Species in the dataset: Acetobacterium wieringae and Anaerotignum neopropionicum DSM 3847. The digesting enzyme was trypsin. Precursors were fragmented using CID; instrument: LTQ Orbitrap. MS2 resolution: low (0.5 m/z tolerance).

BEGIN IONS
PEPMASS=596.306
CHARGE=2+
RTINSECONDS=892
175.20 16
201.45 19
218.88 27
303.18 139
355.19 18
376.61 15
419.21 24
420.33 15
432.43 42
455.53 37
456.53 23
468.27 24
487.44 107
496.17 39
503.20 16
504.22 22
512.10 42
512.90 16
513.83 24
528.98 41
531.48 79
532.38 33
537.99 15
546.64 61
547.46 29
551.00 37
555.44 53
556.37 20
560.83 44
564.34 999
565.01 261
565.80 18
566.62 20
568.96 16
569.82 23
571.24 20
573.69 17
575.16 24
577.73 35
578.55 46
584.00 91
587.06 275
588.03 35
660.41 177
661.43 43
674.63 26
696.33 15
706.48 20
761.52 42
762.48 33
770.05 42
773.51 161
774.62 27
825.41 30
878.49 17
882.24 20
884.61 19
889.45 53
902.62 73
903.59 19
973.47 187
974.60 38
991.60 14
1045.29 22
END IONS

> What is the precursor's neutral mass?
It comes to 1190.597 Da, via (m/z − 1.00728) × 2.

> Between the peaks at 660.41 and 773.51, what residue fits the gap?
The gap is 113.10, which matches leucine or isoleucine (L/I), residue mass 113.08.

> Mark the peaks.
175.20 y1+
303.18 y2+
432.43 y3+
531.48 y4+
660.41 y5+
773.51 y6+
902.62 y7+
973.47 y8+
487.44 y8++
560.83 y9++
419.21 b4+
889.45 b8+
587.06 precursor-H2O++
774.62 y6+ 13C
903.59 y7+ 13C
974.60 y8+ 13C

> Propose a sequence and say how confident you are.
AM[+15.9949]AEIEVEKR [very high]

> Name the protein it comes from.
ATP synthase subunit b (atpF_2, A0A1F2PGY2, Acetobacterium wieringae), residues 113 to 122.

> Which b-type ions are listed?
b4 and b8.

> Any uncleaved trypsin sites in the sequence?
No cut occurred after K9, so the count is 1.

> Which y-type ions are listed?
y1, y2, y3, y4, y5, y6, y7, y8 and y9.